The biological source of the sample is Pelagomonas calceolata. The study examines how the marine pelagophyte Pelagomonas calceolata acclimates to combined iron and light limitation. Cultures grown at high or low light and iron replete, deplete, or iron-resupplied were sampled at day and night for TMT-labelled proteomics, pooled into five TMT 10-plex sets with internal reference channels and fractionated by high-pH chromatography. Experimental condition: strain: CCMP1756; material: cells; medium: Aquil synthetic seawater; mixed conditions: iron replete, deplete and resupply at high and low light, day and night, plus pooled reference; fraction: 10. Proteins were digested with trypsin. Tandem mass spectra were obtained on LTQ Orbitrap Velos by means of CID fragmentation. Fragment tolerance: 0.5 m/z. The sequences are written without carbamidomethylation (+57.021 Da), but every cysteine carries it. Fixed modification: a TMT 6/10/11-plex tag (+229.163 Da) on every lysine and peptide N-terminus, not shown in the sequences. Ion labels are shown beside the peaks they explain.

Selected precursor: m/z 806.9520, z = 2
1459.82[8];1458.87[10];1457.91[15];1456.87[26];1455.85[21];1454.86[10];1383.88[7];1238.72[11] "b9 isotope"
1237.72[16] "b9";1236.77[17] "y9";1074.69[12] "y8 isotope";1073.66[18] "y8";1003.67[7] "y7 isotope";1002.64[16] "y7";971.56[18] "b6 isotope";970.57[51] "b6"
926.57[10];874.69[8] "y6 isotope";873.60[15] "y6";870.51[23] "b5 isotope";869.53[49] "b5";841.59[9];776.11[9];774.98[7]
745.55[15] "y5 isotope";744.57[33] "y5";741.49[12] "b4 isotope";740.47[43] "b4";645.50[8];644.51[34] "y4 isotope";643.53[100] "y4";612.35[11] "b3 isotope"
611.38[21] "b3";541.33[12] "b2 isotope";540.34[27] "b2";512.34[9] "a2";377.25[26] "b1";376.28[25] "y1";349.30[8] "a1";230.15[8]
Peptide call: FYAEETPGLK - almost certain
Modified residues: only the fixed ones
Elemental formula: C70[13C]8H119N13[15N]2O21
Calculated monoisotopic mass: 1611.8914 Da
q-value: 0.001
Protein's organism: Pelagomonas calceolata
Observed mass: 1611.889 Da
Stretches of unproven order: P7-L9